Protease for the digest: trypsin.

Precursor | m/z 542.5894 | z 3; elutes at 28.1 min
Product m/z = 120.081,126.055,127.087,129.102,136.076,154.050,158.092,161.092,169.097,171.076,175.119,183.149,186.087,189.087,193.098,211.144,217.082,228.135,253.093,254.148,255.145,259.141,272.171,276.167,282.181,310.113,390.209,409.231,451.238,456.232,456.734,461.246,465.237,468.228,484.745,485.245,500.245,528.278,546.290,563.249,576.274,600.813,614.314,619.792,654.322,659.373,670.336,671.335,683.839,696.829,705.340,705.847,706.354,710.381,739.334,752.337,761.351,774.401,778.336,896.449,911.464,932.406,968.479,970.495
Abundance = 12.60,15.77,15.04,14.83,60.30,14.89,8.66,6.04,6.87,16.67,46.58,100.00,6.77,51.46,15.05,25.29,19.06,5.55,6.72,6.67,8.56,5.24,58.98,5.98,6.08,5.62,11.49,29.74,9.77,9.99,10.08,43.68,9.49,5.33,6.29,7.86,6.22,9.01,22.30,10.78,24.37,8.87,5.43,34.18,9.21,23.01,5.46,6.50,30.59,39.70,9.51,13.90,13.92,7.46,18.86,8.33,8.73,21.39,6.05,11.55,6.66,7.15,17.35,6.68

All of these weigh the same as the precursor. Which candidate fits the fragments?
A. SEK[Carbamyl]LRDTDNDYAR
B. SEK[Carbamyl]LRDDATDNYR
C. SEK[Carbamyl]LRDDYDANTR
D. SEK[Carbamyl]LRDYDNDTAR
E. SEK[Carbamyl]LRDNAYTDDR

SEK[Carbamyl]LRDDYDANTR, option C.

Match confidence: good
Fragment assignments: Y immonium = 136.076, y1-NH3 = 158.092, y1 = 175.119, a2 = 189.087, b2 = 217.082, y2-NH3 = 259.141, y2 = 276.167, y3 = 390.209, y4 = 461.246, internal-LRDD = 500.245, y9++ = 563.249, y5 = 576.274, y10++ = 619.792, y11-NH3++ = 696.829, y11++ = 705.340, y11++ isotope = 705.847, y11++ 2nd isotope = 706.354, y6 = 739.334, y12-NH3++ = 761.351